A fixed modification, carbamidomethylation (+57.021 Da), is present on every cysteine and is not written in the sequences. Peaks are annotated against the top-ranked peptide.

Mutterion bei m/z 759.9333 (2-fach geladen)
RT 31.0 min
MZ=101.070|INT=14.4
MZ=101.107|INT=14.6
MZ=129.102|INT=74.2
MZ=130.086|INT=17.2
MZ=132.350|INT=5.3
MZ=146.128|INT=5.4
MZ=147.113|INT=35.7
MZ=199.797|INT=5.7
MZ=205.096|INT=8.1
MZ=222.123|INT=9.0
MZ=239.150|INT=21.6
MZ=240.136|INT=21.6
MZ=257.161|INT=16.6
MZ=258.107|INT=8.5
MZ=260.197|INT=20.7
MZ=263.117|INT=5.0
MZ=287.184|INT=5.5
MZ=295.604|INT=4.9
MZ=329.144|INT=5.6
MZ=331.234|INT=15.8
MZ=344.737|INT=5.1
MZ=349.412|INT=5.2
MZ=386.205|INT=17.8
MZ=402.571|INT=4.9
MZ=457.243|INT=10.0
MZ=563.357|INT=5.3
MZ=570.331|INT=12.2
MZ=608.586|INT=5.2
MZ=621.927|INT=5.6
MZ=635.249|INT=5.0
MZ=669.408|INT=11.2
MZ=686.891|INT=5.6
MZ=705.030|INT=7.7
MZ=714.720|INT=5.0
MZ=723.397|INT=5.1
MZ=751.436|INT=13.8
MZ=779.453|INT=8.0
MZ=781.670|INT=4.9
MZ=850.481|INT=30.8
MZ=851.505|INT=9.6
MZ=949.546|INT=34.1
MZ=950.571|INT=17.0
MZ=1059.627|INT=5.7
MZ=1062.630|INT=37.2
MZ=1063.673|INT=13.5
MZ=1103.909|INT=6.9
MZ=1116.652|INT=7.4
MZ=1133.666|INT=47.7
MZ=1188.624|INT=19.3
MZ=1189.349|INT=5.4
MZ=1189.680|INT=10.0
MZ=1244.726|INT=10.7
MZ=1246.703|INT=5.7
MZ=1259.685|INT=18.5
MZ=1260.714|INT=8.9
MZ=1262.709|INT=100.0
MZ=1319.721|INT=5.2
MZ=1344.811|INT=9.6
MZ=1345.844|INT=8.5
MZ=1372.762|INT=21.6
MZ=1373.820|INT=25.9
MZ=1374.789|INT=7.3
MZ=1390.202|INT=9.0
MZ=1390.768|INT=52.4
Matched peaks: 147.113 = y1 +K; 260.197 = y2 +L; 331.234 = y3 +A; 779.453 = y6 +RYE; 850.481 = y7 +A; 949.546 = y8 +V; 1062.630 = y9 +L; 1133.666 = y10 +A; 1262.709 = y11 +E; 1390.768 = y12 +Q; 257.161 = b2 +KQ; 386.205 = b3 +E; 457.243 = b4 +A; 570.331 = b5 +L; 1188.624 = b10; 1259.685 = b11 +A; 1372.762 = b12 +L; 686.891 = b12^2; 129.102 = y1-18; 130.086 = y1-17; 1116.652 = y10-17; 239.150 = b2-18; 240.136 = b2-17; 723.397 = b7-17; 101.107 = a1; 258.107 = internal QE; 329.144 = internal QEA; 101.070 = imm Q
Proposed sequence: KQEALVARYEALK (99%)
Molecular formula: C68H115N19O20; Calculated mass: 1517.8566 Da; Intensity explained: 71%

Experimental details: The sample comes from Homo sapiens. Proteolysis: trypsin. Note that fragmentation was by HCD.